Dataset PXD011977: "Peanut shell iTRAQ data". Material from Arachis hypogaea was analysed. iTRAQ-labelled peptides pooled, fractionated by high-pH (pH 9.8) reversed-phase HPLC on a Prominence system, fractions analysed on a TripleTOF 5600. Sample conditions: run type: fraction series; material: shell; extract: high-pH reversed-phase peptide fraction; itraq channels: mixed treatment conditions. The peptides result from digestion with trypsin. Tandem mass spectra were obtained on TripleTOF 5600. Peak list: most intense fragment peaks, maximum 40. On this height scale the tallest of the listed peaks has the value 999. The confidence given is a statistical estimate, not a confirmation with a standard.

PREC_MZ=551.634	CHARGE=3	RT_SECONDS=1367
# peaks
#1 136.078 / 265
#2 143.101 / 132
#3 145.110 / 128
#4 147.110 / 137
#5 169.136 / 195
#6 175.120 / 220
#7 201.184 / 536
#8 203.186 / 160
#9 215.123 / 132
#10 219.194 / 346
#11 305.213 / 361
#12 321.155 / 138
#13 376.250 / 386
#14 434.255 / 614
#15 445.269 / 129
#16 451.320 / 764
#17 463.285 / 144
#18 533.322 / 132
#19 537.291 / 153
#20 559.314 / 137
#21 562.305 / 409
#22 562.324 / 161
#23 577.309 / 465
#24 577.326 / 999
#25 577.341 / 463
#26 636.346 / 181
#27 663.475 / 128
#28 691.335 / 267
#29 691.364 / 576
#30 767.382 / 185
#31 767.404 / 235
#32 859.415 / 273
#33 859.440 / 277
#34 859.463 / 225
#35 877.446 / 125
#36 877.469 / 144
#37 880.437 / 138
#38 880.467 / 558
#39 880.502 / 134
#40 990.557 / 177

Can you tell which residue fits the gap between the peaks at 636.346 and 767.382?
Subtraction gives 131.036, which matches the residue mass of methionine (M) (131.040).

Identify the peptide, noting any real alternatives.
[iTRAQ8plex]-ASNPVIMVQAYR, probability 99%

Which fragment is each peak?
- 136.078: immonium Y
- 175.120: y1+
- 305.213: whole tag
- 321.155: y2-NH3+
- 376.250: b1+
- 445.269: b2-H2O+
- 463.285: b2+
- 559.314: b3-H2O+
- 577.326: b3+
- 636.346: y5+
- 767.382: y6+
- 880.467: y7+

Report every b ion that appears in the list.
b1, b2 and b3.

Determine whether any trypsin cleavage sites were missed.
Missed cleavages: none.

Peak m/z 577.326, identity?
At m/z 577.326: b3+, corresponding to the first 3 residues (ASN), charge 1+.

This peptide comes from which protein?
4-hydroxy-3-methylbut-2-en-1-yl diphosphate synthase (ferredoxin), chloroplastic (Ahy_A08g039301, A0A445BVW2), residues 354 to 365 (other genes whose proteins hold it: 1).